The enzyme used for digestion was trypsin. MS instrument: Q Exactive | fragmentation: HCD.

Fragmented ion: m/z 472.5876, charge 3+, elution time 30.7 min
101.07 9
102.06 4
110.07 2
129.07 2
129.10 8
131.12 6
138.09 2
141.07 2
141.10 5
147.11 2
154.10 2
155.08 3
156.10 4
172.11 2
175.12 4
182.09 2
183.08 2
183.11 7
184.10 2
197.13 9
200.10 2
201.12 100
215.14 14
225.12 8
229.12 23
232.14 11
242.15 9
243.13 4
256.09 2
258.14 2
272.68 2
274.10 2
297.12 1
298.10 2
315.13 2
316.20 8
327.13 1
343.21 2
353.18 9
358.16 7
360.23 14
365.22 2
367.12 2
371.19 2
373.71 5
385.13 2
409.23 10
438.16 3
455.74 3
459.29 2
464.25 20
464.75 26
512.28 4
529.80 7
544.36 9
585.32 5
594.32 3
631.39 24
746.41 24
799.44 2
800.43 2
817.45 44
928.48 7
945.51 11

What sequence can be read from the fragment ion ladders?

The precursor ion (m/z 472.5876, charge 3+) has a neutral mass of 1414.741 Da.

From the C-terminus, the y series, with water plus one proton (19.018) as its origin:
y1 175.12: +156.10 = R
y2 232.14: +57.02 = G
y3 360.23: +128.09 = K
y5 544.36: +184.13 = perhaps A + L/I (order unknown)
y6 631.39: +87.03 = S
y7 746.41: +115.02 = D
y8 817.45: +71.04 = A
y9 945.51: +128.06 = Q
Going from the last y ion to the whole peptide (MH+): 470.24 = an unresolved gap

Reading from the N-terminal end, the b series starts at a proton (1.007):
b2 229.12: +228.11 = perhaps D + L/I, or E + V, or M + P (order unknown)
b3 358.16: +129.04 = E

Joining the ladders at b 358.16 and y 945.51: 113.09 = L/I

Putting the steps together: [228.11 Da]ELQADS[184.13 Da]KGR. This is not a full sequence. Read L as L or I.

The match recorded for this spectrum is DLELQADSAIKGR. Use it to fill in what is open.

The gap of 228.11 is DL, calculated 228.111.
The gap of 184.13 is AI, calculated 184.121.
Whole peptide: calculated 1414.742 Da, measured 1414.741.

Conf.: 99%
Peaks accounted for: 101.07: imm. Q; 102.06: imm. E; 172.11: y3-NH3++; 175.12: y1+; 200.10: QA internal; 201.12: a2+; 215.14: LE-CO internal; 225.12: LE-H2O internal; 229.12: b2+; 232.14: y2+; 242.15: LQ internal; 243.13: LE internal; 256.09: ADS-H2O internal; 272.68: y5++; 274.10: ADS internal; 315.13: QAD internal; 316.20: y6++; 343.21: y3-NH3+; 353.18: ELQ-H2O internal; 358.16: b3+; 360.23: y3+; 371.19: ELQ internal; 373.71: y7++; 409.23: y8++; 464.25: y9-H2O++; 464.75: y9-NH3++; 529.80: y10++; 544.36: y5+; 585.32: y11-H2O++; 594.32: y11++; 631.39: y6+; 746.41: y7+; 799.44: y8-H2O+; 800.43: y8-NH3+; 817.45: y8+; 928.48: y9-NH3+; 945.51: y9+